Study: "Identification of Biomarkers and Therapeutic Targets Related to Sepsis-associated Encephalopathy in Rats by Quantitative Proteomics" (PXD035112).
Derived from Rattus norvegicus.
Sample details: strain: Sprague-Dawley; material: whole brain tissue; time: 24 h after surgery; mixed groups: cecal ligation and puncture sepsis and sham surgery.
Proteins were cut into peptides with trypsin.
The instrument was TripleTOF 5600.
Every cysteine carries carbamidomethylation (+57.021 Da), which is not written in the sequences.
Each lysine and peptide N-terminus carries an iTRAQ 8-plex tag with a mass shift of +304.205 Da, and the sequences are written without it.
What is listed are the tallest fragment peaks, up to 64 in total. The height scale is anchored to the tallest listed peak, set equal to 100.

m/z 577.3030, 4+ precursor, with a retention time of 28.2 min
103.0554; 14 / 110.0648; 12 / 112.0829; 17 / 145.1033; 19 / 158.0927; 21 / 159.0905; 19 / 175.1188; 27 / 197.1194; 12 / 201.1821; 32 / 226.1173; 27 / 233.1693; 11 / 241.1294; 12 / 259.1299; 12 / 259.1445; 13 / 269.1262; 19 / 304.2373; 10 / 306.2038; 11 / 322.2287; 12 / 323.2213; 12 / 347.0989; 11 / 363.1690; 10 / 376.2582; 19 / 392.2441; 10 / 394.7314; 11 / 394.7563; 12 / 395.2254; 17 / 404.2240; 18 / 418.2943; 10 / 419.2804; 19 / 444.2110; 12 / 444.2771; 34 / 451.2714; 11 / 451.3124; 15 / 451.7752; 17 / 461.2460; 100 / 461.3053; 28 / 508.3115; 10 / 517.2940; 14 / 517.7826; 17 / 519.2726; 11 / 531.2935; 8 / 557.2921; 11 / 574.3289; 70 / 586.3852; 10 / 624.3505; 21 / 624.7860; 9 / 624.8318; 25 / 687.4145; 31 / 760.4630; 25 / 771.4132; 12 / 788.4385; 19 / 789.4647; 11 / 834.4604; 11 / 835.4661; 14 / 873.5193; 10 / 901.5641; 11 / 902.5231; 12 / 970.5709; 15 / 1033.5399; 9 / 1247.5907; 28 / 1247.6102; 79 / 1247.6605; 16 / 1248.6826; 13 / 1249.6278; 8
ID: RPTEICADPQFIIGGATR
Reliability: 0.99
PTMs: only the fixed ones
Theoretical neutral mass: 2305.2156 Da
Share of listed intensity explained: 26%
Bond coverage: 8 of 17
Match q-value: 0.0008
Measured neutral mass: 2305.183 Da
Stretches of unproven order: R1-E4, A7-F11, G15-T17
Explained peaks: 461.2460 [y(5)+]; 574.3289 [y(6)+]; 687.4145 [y(7)+]; 175.1188 [y(1)+]; 158.0927 [y(1)-NH3+]; 404.2240 [y(4)+]; 347.0989 [int. CAD]; 394.7314 [b(4)++]; 451.2714 [b(5)++]; 531.2935 [b(6)++]